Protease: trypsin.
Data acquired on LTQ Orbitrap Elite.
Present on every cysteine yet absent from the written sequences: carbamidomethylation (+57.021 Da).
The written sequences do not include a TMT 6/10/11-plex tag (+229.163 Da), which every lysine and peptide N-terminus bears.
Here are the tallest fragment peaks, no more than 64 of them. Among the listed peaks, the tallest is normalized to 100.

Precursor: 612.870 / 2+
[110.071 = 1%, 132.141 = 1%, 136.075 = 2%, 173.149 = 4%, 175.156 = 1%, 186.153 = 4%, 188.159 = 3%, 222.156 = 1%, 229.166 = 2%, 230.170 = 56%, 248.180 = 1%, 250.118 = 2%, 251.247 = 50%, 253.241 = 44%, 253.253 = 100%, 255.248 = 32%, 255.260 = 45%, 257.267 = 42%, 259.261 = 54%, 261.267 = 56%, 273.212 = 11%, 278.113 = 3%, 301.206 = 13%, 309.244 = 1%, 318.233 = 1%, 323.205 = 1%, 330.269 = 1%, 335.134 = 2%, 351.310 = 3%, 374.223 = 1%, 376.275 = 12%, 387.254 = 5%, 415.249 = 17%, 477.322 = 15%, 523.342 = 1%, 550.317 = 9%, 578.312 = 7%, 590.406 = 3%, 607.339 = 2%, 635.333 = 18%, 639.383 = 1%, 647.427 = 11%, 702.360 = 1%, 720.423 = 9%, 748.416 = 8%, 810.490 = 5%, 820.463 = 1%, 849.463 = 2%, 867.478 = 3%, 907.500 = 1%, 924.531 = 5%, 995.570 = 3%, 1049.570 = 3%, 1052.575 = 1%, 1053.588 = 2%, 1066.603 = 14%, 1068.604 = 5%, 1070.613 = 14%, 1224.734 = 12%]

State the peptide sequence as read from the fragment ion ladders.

The neutral mass is 1223.725 Da for the 2+ precursor at m/z 612.870.

y series read C-terminus first; origin at water plus a proton (19.018):
y1 376.275: +357.257 = K(+229.16)
y2 477.322: +101.047 = T
y3 590.406: +113.084 = L/I
y4 647.427: +57.021 = G
y5 810.490: +163.063 = Y
y6 924.531: +114.041 = N
Going from the last y ion to the whole peptide (MH+): 300.20 = A with the terminal +229.16

The b ladder begins at 1.007 (a proton) and is read from the N-terminus:
b1 301.206: +300.199 = A with the terminal +229.16
b2 415.249: +114.043 = N
b3 578.312: +163.063 = Y
b4 635.333: +57.021 = G
b5 748.416: +113.083 = L/I
b6 849.463: +101.047 = T
Gap from the last b ion to MH+ - H2O: 357.26 = K(+229.16)

Calculated mass 1223.728 Da; matched peptide ANYGITK. The mass differences alone cannot distinguish L from I.

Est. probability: 0.99
Peak assignments: 136.075 [Y immonium], 230.170 [tag ion], 273.212 [a1], 301.206 [b1], 376.275 [y1], 387.254 [a2], 415.249 [b2], 477.322 [y2], 550.317 [a3], 578.312 [b3], 590.406 [y3], 607.339 [a4], 635.333 [b4], 647.427 [y4], 720.423 [a5], 748.416 [b5], 810.490 [y5], 849.463 [b6], 907.500 [y6-NH3], 924.531 [y6], 1224.734 [p]